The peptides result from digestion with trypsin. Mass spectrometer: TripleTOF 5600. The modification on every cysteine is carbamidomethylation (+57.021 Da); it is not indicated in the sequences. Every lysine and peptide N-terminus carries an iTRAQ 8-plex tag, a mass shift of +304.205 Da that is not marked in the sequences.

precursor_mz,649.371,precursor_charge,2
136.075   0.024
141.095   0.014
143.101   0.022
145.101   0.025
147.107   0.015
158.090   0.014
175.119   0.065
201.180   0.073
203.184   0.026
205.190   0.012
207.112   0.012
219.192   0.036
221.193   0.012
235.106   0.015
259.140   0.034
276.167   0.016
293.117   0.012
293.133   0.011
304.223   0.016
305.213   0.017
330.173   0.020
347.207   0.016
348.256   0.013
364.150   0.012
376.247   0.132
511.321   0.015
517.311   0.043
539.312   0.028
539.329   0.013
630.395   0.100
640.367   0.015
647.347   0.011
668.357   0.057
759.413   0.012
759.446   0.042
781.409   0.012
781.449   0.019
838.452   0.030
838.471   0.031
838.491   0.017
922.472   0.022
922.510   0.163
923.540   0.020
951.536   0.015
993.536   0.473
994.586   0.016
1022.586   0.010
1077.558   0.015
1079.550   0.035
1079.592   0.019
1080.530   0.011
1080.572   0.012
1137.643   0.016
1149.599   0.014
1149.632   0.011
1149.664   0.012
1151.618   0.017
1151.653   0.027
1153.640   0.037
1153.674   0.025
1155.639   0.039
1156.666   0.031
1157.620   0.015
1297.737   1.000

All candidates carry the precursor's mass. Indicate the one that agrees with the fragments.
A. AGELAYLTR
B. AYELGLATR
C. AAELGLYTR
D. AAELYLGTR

B, namely AYELGLATR. b and y ions matched to peaks: 5 for A, 14 for B, 5 for C and 5 for D.

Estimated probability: 99%
Assigned peaks: 175.119 [y1 +R], 276.167 [y2 +T], 347.207 [y3 +A], 517.311 [y5 +GL], 630.395 [y6 +L], 759.446 [y7 +E], 922.510 [y8 +Y], 376.247 [b1 +A], 539.312 [b2 +Y], 668.357 [b3 +E], 781.449 [b4 +L], 838.452 [b5 +G], 951.536 [b6 +L], 1022.586 [b7 +A], 158.090 [y1-NH3], 259.140 [y2-NH3], 330.173 [y3-NH3], 348.256 [a1], 511.321 [a2], 994.586 [a7], 640.367 [p-H2O++], 1297.737 [p], 136.075 [immonium Y], 305.213 [whole tag]